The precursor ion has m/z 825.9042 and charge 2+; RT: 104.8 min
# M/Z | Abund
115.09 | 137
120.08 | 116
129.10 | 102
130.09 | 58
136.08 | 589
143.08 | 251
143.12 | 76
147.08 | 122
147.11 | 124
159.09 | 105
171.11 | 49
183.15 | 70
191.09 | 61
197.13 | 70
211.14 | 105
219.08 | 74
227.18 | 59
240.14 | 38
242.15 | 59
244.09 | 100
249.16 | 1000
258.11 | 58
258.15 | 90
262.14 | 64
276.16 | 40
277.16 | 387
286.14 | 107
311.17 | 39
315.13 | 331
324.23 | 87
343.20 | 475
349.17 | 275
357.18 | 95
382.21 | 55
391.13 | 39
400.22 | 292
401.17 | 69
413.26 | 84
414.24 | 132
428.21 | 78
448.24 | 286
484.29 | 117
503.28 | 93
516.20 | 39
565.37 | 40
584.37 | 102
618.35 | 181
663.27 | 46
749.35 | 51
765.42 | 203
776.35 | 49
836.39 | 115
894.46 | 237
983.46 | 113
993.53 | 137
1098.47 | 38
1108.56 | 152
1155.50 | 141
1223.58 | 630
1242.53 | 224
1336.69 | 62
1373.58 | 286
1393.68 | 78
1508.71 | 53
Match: AADGIDDVEFGIVSDK 99%
Modifications: none | Molecular formula: C71H111N17O28 | Theoretical neutral mass: 1649.7784 Da | Error: +9.3 ppm | Cleavages seen: 13 of 15 | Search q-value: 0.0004 | Species: Nematostella vectensis | Order not fixed by the main ion series: G11-I12
Ions assigned: y1 = 147.11, y2 = 262.14, y3 = 349.17, y4 = 448.24, y6 = 618.35, y7 = 765.42, y8 = 894.46, y9 = 993.53, y10 = 1108.56, y11 = 1223.58, y13 = 1393.68, y14 = 1508.71, b2 = 143.08, b3 = 258.11, b4 = 315.13, b5 = 428.21, y1-H2O = 129.10, y1-NH3 = 130.09, a2 = 115.09, a5 = 400.22, ADG internal = 244.09, DGI internal = 286.14, ADGI internal = 357.18, DGID internal = 401.17, F immonium = 120.08

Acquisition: The sample analysed here came from Nematostella vectensis. Experimental condition: material: whole polyps (3 females pooled); strain: North Carolina population; treatment: control (20 °C, normal conditions). Protein cleavage by trypsin. Instrument: Q Exactive (fragmentation by HCD).